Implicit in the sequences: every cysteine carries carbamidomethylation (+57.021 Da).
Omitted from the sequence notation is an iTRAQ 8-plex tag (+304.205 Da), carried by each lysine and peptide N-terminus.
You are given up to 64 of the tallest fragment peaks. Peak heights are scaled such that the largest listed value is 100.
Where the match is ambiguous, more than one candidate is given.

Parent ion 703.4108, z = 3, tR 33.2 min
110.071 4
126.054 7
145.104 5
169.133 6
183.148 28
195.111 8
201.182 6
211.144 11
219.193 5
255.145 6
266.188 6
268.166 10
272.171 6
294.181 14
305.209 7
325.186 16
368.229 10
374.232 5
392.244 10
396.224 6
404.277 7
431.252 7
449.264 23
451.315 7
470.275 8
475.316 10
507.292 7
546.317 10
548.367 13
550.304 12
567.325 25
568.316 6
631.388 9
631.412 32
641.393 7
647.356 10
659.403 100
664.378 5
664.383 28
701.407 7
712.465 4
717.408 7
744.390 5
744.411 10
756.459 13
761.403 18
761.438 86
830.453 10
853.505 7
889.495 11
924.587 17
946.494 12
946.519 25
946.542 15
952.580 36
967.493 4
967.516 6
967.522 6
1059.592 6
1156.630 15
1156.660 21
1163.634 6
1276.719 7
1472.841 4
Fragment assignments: y2 +PR at 272.171, y4 +PT at 470.275, y5 +P at 567.325, y6 +P at 664.378, y7 +P at 761.438, y9 +GA at 889.495, y10 +G at 946.519, y11 +L at 1059.592, y12 +P at 1156.660, b1 +S at 392.244, b2 +G at 449.264, b3 +P at 546.317, b4 +L at 659.403, b5 +P at 756.459, b6 +P at 853.505, b7 +V at 952.580, y2-NH3 at 255.145, y5-NH3 at 550.304, y6-NH3 at 647.356, y7-NH3 at 744.411, b2-H2O at 431.252, b4-H2O at 641.393, a4 at 631.412, a7 at 924.587, internal-PL-CO at 183.148, internal-PP at 195.111, internal-PL at 211.144, internal-GPL at 268.166, internal-PPV at 294.181, internal-PLGG at 325.186, internal-PLGGA at 396.224
Putative peptide: SGPLPPVPLGGAPPPPTPR (0.99)
Modified residues: only the fixed ones | Precursor error: +0.4 ppm | Cleavages seen: 15 of 18 | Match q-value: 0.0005 | Protein: WASP actin nucleation promoting factor (WAS, A0ABI7W7Q1) | Location: 338-356 | Precursor neutral mass: 2107.211 Da

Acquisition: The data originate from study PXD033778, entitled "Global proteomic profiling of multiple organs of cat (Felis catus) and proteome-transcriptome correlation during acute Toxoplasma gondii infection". The biological material was derived from Felis catus. Conditions of this sample: time: 7 days post-infection. Digestion enzyme: trypsin. Acquisition instrument: TripleTOF 5600.